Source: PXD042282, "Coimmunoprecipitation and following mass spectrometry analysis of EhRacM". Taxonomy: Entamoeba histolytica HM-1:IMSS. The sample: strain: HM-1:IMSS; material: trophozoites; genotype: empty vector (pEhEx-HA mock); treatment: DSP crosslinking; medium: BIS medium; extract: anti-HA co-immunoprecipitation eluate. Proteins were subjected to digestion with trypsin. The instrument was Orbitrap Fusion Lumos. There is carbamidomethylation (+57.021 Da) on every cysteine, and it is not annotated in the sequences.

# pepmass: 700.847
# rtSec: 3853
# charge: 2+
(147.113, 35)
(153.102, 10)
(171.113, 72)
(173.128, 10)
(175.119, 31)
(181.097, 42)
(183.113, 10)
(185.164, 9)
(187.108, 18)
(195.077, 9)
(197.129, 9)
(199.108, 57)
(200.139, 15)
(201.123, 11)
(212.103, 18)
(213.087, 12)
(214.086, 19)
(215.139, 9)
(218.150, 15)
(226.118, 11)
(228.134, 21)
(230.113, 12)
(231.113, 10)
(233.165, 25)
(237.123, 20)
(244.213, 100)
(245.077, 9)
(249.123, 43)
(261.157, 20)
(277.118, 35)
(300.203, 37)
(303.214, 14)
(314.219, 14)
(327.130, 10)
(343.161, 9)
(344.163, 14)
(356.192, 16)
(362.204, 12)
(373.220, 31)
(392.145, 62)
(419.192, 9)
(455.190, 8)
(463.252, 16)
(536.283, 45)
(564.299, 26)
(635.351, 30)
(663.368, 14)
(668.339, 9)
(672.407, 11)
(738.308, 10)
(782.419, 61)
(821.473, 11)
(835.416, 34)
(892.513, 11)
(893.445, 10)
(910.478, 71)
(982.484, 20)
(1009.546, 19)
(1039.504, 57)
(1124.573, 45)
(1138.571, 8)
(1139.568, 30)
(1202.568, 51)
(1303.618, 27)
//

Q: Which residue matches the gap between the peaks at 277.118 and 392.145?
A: For a gap of 115.027, the match is aspartate (D), with residue mass 115.027.

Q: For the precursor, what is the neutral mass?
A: 1399.679 Da, obtained as 2 × (m/z − 1.00728).

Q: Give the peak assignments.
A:
175.12 → y1 +R
373.22 → y3 +PT
536.28 → y4 +Y
635.35 → y5 +V
782.42 → y6 +F
910.48 → y7 +Q
1009.55 → y8 +V
1124.57 → y9 +D
277.12 → b2 +FE
392.15 → b3 +D
356.19 → y3-NH3
893.45 → y7-NH3
249.12 → a2
343.16 → internal DVQ

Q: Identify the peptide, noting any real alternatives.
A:
1. FEDVQFVYPTR - high, 99%